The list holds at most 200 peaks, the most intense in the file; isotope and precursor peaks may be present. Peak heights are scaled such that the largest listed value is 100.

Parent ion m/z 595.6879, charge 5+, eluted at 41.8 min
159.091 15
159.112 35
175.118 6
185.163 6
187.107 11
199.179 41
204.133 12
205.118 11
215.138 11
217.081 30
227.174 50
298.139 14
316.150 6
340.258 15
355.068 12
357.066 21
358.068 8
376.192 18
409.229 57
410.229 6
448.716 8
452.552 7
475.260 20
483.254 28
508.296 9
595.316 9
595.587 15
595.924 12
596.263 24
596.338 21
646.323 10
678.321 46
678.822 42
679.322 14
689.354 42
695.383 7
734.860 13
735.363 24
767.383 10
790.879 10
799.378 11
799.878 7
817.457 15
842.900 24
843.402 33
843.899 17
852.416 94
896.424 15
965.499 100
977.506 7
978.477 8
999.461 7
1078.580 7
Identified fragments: 159.091 (W immonium) | 175.118 (y1) | 205.118 (y3^2) | 409.229 (y3) | 410.229 (y3 iso1) | 448.716 (b7^2) | 508.296 (y4) | 734.860 (y13-H2O^2) | 896.424 (b7)
Peptide matches:
#1 M[Oxidation]QHLLEQVQDSYGPHPAGEFWVPHR (prob. 60%)

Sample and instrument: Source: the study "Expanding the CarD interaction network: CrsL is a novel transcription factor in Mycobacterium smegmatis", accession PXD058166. Taxonomy: Mycolicibacterium smegmatis. Recorded for this sample: material: cells; genotype: ApeB-FLAG; treatment: anhydrotetracycline induction; dose: 10 ng/mL anhydrotetracycline; time: stationary phase (24 h); medium: Middlebrook 7H9 with 0.2% glycerol and 0.05% Tween 80; extract: anti-FLAG immunoprecipitation eluate. Proteins were proteolysed with trypsin. Fragmentation was carried out by HCD, with Orbitrap Fusion Lumos as the instrument.